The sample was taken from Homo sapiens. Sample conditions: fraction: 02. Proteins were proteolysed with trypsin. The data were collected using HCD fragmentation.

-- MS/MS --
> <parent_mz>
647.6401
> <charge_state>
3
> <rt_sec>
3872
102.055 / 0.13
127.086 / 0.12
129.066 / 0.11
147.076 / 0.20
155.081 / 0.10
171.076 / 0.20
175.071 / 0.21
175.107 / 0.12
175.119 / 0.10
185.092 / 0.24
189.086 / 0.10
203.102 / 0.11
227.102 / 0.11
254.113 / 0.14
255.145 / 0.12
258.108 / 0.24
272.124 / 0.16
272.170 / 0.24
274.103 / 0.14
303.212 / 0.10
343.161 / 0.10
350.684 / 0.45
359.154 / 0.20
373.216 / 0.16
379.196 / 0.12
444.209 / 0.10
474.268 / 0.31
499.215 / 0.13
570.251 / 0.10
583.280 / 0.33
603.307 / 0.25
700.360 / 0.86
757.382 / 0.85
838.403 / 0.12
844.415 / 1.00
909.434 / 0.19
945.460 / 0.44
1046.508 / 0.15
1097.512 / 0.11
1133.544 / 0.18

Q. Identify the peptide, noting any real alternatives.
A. SSTTSAATTSTTSGPETTPR 99%

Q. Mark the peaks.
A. immonium E (102.055), int GP-CO (127.086), a2+ (147.076), int GP (155.081), int ST-H2O (171.076), b2+ (175.071), int TT-CO (175.107), y1+ (175.119), int TT-H2O (185.092), int ST (189.086), int TT (203.102), int PE (227.102), y2-NH3+ (255.145), b3-H2O+ (258.108), y2+ (272.170), int TSGP (343.161), y6++ (350.684), b4-H2O+ (359.154), y3+ (373.216), y7++ (379.196), y4+ (474.268), y5+ (603.307), y6+ (700.360), y7+ (757.382), y8+ (844.415), y9+ (945.460), y10+ (1046.508), y11+ (1133.544)